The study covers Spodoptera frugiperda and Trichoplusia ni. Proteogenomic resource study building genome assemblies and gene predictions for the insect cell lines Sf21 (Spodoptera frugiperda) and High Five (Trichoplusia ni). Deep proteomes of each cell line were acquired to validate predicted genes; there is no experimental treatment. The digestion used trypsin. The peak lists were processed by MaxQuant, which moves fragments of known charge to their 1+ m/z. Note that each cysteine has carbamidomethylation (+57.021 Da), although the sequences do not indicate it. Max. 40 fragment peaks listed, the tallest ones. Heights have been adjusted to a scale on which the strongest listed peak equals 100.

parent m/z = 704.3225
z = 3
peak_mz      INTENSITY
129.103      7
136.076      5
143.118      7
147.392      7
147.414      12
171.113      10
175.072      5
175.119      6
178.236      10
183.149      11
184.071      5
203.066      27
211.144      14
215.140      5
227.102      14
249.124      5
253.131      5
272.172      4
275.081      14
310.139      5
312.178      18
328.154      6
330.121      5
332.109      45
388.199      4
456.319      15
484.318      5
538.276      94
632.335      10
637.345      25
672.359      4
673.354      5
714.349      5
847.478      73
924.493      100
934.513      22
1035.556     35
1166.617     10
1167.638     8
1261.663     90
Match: SDEIGCGMPETSPIVPEHR
Certainty: 0.99
Calculated monoisotopic mass: 2109.9459 Da
Error: -0.1 ppm
Protein match: Sortilin-related receptor (LOC113495973, A0A7E5VR08)
Location: 1520-1538
Species: Trichoplusia ni
Measured neutral mass: 2109.946 Da
Order not shown by the fragments: S1-D2, I4-M8, P9-E10, P13-I14, P16-E17
Assignments: 538.276 y4, 1261.663 y11, 847.478 y7, 332.109 b3, 1035.556 y9, 203.066 b2, 637.345 y5, 934.513 y8, 312.178 y2, 227.102 int PE, 211.144 int PI, 275.081 int GCG, 183.149 int PI-CO, 171.113 int IG, 143.118 int IG-CO, 175.119 y1, 175.072 a2